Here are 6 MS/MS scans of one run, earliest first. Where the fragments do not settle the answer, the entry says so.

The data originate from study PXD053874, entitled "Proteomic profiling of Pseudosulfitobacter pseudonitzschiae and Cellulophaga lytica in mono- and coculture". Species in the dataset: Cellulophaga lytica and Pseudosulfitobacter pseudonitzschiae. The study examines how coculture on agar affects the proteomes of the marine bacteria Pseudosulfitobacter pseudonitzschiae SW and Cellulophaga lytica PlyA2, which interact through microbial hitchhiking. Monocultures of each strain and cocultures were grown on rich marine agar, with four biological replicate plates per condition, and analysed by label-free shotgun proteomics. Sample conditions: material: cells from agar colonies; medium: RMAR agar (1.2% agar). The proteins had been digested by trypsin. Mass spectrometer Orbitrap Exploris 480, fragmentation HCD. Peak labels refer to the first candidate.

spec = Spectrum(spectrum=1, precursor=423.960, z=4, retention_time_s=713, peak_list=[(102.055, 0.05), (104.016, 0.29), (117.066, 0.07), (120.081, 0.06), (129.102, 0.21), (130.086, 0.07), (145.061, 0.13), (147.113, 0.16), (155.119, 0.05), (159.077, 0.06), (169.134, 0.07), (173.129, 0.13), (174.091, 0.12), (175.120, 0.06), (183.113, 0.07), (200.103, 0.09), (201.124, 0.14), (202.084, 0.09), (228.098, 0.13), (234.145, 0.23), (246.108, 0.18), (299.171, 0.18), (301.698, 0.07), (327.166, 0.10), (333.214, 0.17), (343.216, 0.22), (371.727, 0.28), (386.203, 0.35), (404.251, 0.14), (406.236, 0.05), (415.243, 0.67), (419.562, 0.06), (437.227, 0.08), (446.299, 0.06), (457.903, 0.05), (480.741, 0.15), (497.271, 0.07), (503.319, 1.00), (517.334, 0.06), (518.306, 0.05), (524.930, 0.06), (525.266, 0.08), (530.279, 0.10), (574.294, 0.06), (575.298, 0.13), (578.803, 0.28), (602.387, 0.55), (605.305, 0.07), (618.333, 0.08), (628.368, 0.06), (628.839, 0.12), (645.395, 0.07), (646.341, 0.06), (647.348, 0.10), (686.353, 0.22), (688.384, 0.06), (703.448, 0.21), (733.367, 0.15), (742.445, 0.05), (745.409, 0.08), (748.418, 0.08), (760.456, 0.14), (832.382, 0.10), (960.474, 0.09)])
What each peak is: 102.055 = imm E, 120.081 = imm F, 129.102 = y1-H2O, 130.086 = y1-NH3, 147.113 = y1, 419.562 = y10^3, 437.227 = y7^2, 457.903 = y11^3, 518.306 = y4, 628.839 = y10^2, 647.348 = y5, 686.353 = y11^2
Suggested sequence: C[+71.0371]FDQRVPEETNRK [90%]
Neutral mass: 1691.811 Da
Looks chimeric with: SGTVGIVSK [z=2] - 145.061 = b2, 234.145 = y2, 246.108 = b3, 333.214 = y3, 446.299 = y4, 503.319 = y5, 602.387 = y6, 760.456 = y8

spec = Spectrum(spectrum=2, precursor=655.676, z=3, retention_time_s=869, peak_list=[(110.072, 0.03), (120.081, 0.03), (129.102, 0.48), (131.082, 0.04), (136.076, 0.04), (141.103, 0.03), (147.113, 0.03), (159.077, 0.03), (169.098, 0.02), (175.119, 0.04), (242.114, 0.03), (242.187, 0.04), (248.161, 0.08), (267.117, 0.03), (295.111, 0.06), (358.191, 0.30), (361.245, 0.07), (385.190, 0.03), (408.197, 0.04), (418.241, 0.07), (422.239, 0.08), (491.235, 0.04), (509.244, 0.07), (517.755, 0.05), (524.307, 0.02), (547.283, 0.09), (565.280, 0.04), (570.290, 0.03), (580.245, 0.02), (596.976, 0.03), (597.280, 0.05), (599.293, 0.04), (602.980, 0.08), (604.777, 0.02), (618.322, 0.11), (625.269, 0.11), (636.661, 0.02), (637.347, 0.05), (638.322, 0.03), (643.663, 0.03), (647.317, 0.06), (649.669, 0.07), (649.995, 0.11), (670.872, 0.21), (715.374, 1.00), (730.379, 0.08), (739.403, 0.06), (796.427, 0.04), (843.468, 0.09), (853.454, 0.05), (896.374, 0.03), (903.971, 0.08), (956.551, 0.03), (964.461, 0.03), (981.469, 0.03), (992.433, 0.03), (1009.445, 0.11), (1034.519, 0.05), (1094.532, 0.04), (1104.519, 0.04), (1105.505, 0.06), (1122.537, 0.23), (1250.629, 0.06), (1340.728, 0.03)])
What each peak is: 110.072 = imm H, 131.082 = a2, 141.103 = PA-CO internal, 159.077 = b2, 169.098 = PA internal, 175.119 = y1, 242.114 = b3-H2O, 242.187 = LK internal, 358.191 = y7^2, 385.190 = PC[+71.0371]L internal, 418.241 = y4, 422.239 = y8^2, 547.283 = y5, 602.980 = y16^3, 618.322 = y6, 625.269 = b6, 636.661 = y17^3, 649.669 = precursor-H2O^3, 649.995 = precursor-NH3^3, 670.872 = y12^2, 715.374 = y7, 739.403 = y13^2, 796.427 = y14^2, 843.468 = y8, 853.454 = y15^2, 896.374 = b8, 903.971 = y16^2, 956.551 = y9, 992.433 = b9-NH3, 1009.445 = b9, 1104.519 = b10-H2O, 1105.505 = b10-NH3, 1122.537 = b10, 1250.629 = b11, 1340.728 = y12
Suggested sequence: GTTNNHPC[+71.0371]LLKPAEATAR [90%]
Neutral mass: 1964.006 Da

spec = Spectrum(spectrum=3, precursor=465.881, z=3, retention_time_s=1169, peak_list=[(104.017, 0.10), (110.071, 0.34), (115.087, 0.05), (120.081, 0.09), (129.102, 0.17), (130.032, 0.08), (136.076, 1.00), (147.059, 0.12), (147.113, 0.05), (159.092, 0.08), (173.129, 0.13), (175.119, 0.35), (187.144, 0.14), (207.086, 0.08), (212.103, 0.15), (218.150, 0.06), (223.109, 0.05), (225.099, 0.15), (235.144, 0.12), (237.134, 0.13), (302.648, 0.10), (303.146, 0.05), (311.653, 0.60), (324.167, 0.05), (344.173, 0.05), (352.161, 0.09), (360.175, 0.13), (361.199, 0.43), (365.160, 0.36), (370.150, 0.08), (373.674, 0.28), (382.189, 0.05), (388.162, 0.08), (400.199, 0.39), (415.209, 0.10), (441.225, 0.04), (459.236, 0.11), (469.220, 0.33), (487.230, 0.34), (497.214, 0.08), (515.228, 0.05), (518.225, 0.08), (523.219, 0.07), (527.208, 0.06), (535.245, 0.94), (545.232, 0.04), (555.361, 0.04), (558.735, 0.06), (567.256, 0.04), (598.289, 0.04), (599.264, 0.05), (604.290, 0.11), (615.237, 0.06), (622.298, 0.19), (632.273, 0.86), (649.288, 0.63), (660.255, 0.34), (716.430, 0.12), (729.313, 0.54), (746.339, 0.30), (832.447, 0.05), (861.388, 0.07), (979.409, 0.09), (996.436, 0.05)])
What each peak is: 110.071 = imm H, 136.076 = imm Y, 159.092 = imm W, 175.119 = y1, 207.086 = HS-H2O internal, 212.103 = PN internal, 225.099 = HS internal, 235.144 = a2, 237.134 = VH internal, 324.167 = VHS internal, 344.173 = y2-NH3, 361.199 = y2, 365.160 = y5-NH3^2, 370.150 = HSY-H2O internal, 373.674 = y5^2, 382.189 = b3-H2O, 388.162 = HSY internal, 400.199 = b3, 459.236 = a4, 469.220 = b4-H2O, 487.230 = b4, 518.225 = b8^2, 535.245 = y3, 558.735 = y8-NH3^2, 567.256 = y8^2, 649.288 = y4, 729.313 = y5-NH3, 746.339 = y5, 861.388 = b7, 979.409 = y7-NH3, 996.436 = y7
Suggested sequence: YVHSYPNC[+71.0371]WR [90%]
Neutral mass: 1394.621 Da

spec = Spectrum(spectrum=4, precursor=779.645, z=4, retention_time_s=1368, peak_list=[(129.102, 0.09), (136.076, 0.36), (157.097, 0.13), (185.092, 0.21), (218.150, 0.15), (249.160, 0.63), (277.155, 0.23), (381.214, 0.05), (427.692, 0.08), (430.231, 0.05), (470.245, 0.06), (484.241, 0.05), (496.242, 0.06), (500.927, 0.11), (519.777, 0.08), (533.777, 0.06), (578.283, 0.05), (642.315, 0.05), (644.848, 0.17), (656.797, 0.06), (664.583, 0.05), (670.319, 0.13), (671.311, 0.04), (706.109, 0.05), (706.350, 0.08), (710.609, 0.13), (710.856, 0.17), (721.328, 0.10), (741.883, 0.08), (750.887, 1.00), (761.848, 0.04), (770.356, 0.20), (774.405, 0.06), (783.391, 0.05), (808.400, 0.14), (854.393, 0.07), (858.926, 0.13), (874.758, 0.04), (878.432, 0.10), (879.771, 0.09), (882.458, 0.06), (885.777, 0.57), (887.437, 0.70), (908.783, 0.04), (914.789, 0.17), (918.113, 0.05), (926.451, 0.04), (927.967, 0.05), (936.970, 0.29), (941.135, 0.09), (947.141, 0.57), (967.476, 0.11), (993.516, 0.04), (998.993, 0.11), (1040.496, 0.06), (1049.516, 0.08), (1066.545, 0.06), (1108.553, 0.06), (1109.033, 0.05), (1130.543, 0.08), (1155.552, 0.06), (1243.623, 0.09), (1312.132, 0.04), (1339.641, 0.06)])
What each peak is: 129.102 = y1-H2O, 136.076 = imm Y, 157.097 = VG internal, 185.092 = PS internal, 218.150 = y2, 249.160 = a2, 277.155 = b2, 381.214 = PSPV internal, 430.231 = y4, 496.242 = PSPVD internal, 500.927 = y14^3, 644.848 = y12^2, 710.609 = y27^4, 710.856 = y27^4+i, 741.883 = b14-H2O^2, 750.887 = b14^2, 808.400 = b15^2, 858.926 = y16^2, 878.432 = y17-H2O^2, 885.777 = y25^3, 887.437 = y17^2, 914.789 = y26^3, 927.967 = y18-H2O^2, 936.970 = y18^2, 947.141 = y27^3, 993.516 = y19^2, 1130.543 = b10, 1243.623 = b11
Suggested sequence: YLPSPVDKDDIVGTDPDTGESVTRKPDAK [90%]
PTMs: none
Molecular formula: C134H215N35O50
Neutral mass: 3114.551 Da
Order not shown by the fragments: Y1-L2, P5-D10, P16-D17, T18-K25, P26-D27, A28-K29

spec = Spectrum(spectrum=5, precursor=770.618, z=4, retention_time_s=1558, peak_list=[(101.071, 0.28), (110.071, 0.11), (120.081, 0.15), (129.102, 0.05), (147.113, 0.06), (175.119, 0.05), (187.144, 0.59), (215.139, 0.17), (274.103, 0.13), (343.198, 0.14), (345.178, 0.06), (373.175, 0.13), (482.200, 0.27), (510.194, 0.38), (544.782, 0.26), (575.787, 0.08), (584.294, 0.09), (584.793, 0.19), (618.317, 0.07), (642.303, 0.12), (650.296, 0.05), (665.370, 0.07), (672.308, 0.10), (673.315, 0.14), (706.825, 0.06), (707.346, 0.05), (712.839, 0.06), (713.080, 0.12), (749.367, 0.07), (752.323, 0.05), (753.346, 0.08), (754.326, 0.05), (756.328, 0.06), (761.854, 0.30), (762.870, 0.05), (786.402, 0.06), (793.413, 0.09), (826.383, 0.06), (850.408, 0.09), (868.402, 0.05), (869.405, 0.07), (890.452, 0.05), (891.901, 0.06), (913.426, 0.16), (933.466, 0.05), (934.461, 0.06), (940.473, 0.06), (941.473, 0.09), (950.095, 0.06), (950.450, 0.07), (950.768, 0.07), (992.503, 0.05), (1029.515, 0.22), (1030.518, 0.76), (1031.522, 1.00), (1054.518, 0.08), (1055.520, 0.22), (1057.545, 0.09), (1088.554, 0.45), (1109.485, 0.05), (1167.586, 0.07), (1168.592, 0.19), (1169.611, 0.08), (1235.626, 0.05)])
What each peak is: 101.071 = imm Q, 110.071 = imm H, 120.081 = imm F, 129.102 = y1-H2O, 147.113 = y1, 187.144 = a2, 215.139 = b2, 343.198 = b3, 544.782 = y10^2, 618.317 = y11^2, 890.452 = y8, 1088.554 = y10, 1235.626 = y11
Suggested sequence: TIQPNDDVNKSQSSNDTFPTGMHIAAYK [60%]
Neutral mass: 3078.443 Da

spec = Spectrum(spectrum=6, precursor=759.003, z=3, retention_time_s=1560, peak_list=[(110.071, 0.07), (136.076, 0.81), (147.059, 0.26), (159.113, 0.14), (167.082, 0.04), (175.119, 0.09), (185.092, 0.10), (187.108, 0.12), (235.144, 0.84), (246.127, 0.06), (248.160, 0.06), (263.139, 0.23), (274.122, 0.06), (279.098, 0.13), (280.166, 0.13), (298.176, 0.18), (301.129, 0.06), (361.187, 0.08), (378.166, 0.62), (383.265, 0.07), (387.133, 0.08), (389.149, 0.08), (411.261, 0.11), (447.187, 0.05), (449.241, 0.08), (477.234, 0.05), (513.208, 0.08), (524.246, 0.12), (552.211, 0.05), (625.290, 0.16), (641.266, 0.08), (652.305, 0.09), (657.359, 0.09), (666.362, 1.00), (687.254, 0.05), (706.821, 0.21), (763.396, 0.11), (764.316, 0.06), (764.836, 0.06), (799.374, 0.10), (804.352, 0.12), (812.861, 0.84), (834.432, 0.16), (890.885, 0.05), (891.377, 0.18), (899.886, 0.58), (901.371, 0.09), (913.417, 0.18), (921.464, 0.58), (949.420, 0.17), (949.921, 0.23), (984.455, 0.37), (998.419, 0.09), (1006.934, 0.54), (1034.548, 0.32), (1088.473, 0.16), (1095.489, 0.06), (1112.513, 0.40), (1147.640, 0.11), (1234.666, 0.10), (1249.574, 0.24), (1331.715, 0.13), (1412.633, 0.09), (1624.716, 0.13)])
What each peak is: 110.071 = imm H, 136.076 = imm Y, 175.119 = y1, 235.144 = a2, 246.127 = VC[+71.0371]-CO internal, 263.139 = b2, 274.122 = VC[+71.0371] internal, 279.098 = YD internal, 301.129 = YH internal, 361.187 = y3, 378.166 = b3, 387.133 = C[+71.0371]PD internal, 389.149 = DVC[+71.0371] internal, 449.241 = a4, 477.234 = b4, 513.208 = PDYH internal, 524.246 = y4, 552.211 = YDVC[+71.0371] internal, 625.290 = y10^2, 641.266 = PDYHQ internal, 652.305 = y5, 706.821 = y11^2, 799.374 = y6, 804.352 = y13-NH3^2, 812.861 = y13^2, 890.885 = y14-H2O^2, 891.377 = y14-NH3^2, 899.886 = y14^2, 913.417 = y7, 949.420 = y15^2, 949.921 = y15^2+i, 984.455 = y8, 998.419 = y16-NH3^2, 1006.934 = y16^2, 1088.473 = y17^2, 1095.489 = y9-NH3, 1112.513 = y9, 1249.574 = y10, 1412.633 = y11, 1624.716 = y13
Suggested sequence: VYDVC[+71.0371]PDYHQANFQYGER [90%]
Neutral mass: 2273.987 Da
Looks chimeric with: SVPSLLSANNSTVTK [z=2] - 187.108 = b2, 248.160 = y2, 763.396 = y7, 834.432 = y8, 921.464 = y9, 1034.548 = y10, 1147.640 = y11, 1234.666 = y12, 1331.715 = y13